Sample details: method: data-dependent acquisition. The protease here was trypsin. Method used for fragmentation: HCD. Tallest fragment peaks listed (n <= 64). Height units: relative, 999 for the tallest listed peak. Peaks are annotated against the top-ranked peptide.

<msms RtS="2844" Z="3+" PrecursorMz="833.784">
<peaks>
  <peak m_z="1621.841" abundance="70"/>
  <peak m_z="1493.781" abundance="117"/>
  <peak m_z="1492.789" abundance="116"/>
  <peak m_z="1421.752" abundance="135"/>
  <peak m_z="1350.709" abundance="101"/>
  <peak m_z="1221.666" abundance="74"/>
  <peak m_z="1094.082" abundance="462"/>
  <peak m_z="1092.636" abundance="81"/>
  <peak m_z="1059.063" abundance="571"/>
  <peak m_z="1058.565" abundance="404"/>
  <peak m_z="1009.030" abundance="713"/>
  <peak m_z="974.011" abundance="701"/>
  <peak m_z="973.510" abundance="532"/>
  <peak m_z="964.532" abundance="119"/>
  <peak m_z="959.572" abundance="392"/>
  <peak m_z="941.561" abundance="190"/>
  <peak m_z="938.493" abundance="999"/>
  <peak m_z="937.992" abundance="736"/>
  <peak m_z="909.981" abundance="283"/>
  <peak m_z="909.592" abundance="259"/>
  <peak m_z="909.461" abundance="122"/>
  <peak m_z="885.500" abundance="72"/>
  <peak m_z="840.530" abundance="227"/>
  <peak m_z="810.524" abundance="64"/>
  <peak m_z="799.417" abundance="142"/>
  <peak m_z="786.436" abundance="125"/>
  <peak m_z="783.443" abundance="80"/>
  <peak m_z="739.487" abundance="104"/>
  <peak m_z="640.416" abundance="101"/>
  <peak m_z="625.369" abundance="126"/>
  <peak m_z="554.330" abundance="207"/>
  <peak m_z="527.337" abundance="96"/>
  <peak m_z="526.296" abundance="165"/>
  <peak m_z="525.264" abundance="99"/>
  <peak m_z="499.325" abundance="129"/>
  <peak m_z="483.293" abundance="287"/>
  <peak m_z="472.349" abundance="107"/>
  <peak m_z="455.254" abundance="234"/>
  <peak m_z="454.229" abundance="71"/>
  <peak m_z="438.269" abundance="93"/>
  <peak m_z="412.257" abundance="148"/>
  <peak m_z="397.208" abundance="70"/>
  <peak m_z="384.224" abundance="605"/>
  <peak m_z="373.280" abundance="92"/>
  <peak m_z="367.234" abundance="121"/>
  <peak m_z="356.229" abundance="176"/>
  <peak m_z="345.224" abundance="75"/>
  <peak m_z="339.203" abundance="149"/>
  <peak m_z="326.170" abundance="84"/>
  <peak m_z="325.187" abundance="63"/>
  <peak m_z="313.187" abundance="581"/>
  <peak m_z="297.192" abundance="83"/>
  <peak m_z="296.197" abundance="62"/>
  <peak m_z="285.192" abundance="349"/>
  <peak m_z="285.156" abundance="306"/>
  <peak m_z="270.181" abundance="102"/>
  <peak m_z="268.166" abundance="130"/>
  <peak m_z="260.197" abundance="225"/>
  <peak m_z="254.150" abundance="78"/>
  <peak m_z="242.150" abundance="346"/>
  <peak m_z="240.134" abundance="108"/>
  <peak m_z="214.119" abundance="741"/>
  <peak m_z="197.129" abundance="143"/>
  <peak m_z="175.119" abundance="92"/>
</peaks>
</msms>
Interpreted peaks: 260.197: y2, 373.280: y3, 472.349: y4, 964.532: y8, 1092.636: y9, 1221.666: y10, 1350.709: y11, 1421.752: y12, 1492.789: y13, 1621.841: y14, 937.992: y17^2+, 973.510: y18^2+, 1009.030: y19^2+, 1058.565: y20^2+, 1094.082: y21^2+, 214.119: b3, 313.187: b4, 384.224: b5, 483.293: b6, 554.330: b7, 625.369: b8, 285.192: a4, 356.229: a5, 197.129: internal-PV, 242.150: internal-AAV, 254.150: internal-GPV, 270.181: internal-VAV, 325.187: internal-AGPV, 326.170: internal-PVE, 397.208: internal-PVEA, 938.493: y17^2+ 13C, 974.011: y18^2+ 13C, 1059.063: y20^2+ 13C, 1493.781: y13 13C
Best candidate: AAAVAVAAGPVEAAEEKTEFDVILK
Match confidence: confident, 99%
Elemental formula: C112H183N27O37
Theoretical neutral mass: 2498.3268 Da
Matched intensity: 70%
Bonds covered: 16 of 24
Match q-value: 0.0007
Neutral mass: 2498.330 Da
Stretches of unproven order: G9-V11, T18-D21, L24-K25